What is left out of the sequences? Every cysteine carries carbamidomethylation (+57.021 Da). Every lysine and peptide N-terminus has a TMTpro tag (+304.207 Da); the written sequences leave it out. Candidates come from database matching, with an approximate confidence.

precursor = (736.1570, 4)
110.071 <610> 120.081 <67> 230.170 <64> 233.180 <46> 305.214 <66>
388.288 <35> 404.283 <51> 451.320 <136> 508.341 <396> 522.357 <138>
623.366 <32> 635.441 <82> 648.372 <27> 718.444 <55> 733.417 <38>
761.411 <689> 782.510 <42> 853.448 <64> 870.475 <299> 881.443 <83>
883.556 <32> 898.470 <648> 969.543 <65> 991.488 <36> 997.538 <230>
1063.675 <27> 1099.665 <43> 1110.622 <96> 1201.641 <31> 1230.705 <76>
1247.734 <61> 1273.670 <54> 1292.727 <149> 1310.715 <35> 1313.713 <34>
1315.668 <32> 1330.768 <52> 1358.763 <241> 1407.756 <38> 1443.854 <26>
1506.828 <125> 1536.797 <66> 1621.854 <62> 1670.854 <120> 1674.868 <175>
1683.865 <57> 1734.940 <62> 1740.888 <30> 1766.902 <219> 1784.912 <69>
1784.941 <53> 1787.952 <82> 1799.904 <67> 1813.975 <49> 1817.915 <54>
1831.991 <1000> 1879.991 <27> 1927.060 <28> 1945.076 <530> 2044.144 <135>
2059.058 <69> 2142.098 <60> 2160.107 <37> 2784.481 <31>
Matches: no peptide assigned
Precursor neutral mass: 2940.599 Da

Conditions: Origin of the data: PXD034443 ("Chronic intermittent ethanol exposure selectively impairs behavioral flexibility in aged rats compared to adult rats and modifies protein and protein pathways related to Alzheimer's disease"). Sample organism: Rattus norvegicus. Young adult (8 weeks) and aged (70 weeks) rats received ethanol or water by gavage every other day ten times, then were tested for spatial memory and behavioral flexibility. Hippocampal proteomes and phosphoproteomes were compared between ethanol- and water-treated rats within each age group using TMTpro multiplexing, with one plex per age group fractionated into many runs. Recorded for this sample: material: hippocampus; time: aged (70 weeks old at start); tmt mix: ethanol gavage and water gavage rats; fraction: 12. Proteins were cut into peptides with trypsin. The instrument in this experiment was Q Exactive HF.